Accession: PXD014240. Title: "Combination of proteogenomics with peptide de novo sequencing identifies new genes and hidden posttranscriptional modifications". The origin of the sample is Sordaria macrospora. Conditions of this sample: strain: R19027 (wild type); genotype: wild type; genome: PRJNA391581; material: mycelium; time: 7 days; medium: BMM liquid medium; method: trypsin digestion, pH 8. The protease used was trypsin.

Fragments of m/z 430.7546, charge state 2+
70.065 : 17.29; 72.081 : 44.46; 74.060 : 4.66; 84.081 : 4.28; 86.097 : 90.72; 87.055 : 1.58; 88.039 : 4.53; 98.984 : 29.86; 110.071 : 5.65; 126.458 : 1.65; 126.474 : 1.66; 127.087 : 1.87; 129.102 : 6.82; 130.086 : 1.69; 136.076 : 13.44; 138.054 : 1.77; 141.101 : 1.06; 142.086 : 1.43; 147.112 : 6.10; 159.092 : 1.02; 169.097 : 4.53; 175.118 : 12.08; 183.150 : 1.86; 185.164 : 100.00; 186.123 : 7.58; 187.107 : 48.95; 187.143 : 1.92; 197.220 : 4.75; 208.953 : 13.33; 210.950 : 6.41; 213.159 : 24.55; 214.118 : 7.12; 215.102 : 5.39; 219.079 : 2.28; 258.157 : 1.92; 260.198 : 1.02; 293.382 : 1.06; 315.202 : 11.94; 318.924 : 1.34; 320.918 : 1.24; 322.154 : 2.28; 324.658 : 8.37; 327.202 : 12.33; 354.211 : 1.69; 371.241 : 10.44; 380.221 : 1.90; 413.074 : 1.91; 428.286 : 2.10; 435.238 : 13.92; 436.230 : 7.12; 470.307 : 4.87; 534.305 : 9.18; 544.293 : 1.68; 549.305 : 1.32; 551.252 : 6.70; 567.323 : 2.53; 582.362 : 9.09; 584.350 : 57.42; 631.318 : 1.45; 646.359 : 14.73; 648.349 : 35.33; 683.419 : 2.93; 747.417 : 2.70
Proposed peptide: LVNVLM(ox)R, very strong
PTMs: oxidation on M6; Formula: C37H69N11O10S; Monoisotopic mass: 859.4950 Da; Bonds covered: 6 of 6; Stretches of unproven order: none
Ion assignments:
175.12 y1+
322.15 y2+
435.24 y3+
534.31 y4+
648.35 y5+
747.42 y6+
213.16 b2+
327.20 b3+
258.16 y2-CH4SO+
371.24 y3-CH4SO+
470.31 y4-CH4SO+
584.35 y5-CH4SO+
631.32 y5-NH3+
683.42 y6-CH4SO+
185.16 a2+
186.12 int(VN-CO)
214.12 int(VN)
72.08 immonium V
86.10 immonium L/I
87.06 immonium N